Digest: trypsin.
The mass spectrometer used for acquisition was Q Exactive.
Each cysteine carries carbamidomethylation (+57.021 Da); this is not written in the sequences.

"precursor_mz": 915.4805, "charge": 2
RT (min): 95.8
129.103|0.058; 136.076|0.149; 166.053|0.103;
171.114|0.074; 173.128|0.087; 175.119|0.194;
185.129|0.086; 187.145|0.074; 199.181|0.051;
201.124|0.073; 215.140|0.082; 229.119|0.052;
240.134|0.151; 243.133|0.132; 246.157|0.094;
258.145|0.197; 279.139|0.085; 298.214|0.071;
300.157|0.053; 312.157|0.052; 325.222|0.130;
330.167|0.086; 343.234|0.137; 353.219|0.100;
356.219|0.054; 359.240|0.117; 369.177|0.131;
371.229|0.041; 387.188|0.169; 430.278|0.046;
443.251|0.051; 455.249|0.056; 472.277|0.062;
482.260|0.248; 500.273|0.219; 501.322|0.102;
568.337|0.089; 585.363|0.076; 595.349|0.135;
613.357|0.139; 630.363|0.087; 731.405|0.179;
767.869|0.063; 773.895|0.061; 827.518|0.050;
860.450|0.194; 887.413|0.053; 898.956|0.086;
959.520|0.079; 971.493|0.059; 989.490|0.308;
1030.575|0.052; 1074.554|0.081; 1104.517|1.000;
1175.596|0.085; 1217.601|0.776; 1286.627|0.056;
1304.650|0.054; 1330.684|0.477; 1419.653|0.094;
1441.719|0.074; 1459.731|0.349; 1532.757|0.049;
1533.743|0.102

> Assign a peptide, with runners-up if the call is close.
LGSIELLDEETEAALAR, 99%

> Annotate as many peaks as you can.
| m/z | ion |
|---|---|
| 175.119 | y1 |
| 246.157 | y2 |
| 359.240 | y3 |
| 430.278 | y4 |
| 630.363 | y6 |
| 731.405 | y7 |
| 860.450 | y8 |
| 989.490 | y9 |
| 1104.517 | y10 |
| 1217.601 | y11 |
| 1330.684 | y12 |
| 1459.731 | y13 |
| 171.114 | b2 |
| 258.145 | b3 |
| 371.229 | b4 |
| 500.273 | b5 |
| 613.357 | b6 |
| 1441.719 | y13-H2O |
| 240.134 | b3-H2O |
| 353.219 | b4-H2O |
| 482.260 | b5-H2O |
| 595.349 | b6-H2O |
| 343.234 | a4 |
| 472.277 | a5 |
| 585.363 | a6 |
| 173.128 | int(SI-CO) |
| 185.129 | int(AL) |
| 201.124 | int(SI) |
| 215.140 | int(IE-CO) |
| 229.119 | int(LD) |
| 243.133 | int(IE) |
| 312.157 | int(SIE-H2O) |
| 330.167 | int(SIE) |
| 356.219 | int(IEL) |
| 387.188 | int(GSIE) |
| 443.251 | int(SIEL) |